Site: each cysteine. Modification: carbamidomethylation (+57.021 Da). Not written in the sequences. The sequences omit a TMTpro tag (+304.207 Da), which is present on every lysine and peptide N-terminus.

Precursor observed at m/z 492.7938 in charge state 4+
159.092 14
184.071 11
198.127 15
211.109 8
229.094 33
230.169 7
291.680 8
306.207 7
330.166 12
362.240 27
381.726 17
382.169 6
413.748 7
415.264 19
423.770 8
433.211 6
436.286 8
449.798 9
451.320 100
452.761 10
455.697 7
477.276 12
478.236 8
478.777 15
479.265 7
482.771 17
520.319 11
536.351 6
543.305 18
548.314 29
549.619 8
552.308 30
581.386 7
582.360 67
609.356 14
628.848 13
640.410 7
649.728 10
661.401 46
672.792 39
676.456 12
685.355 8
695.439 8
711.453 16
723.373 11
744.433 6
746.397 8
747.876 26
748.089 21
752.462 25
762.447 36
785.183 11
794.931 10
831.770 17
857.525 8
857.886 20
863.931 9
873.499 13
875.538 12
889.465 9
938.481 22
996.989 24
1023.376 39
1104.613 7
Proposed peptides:
#1 GWLTINNIGIMK	99%
Modifications: only the fixed ones | Calculated monoisotopic mass: 1967.1523 Da | Explained intensity: 37% | Bond coverage: 9 of 11 | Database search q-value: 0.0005 | From protein: Dynamin-1 (DNM1, Q05193) | Residues: 524-535 | Protein's organism: Homo sapiens | Neutral mass: 1967.146 Da
Assigned peaks: 159.092 = imm(W); 291.680 = y2²⁺; 362.240 = b1; 451.320 = y1; 520.319 = a2; 548.314 = b2; 582.360 = y2; 661.401 = b3; 695.439 = y3; 744.433 = b4-H2O; 752.462 = y4; 762.447 = b4; 857.525 = b5-H2O; 875.538 = b5

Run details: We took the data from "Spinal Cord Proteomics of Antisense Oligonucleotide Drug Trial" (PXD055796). The material is from Homo sapiens. The sample: run type: fraction series; material: spinal cord tissue; extract: high-pH reversed-phase peptide fraction; fraction: 49. Protein digestion was performed with trypsin. MS instrument: Orbitrap Astral | fragmentation: HCD.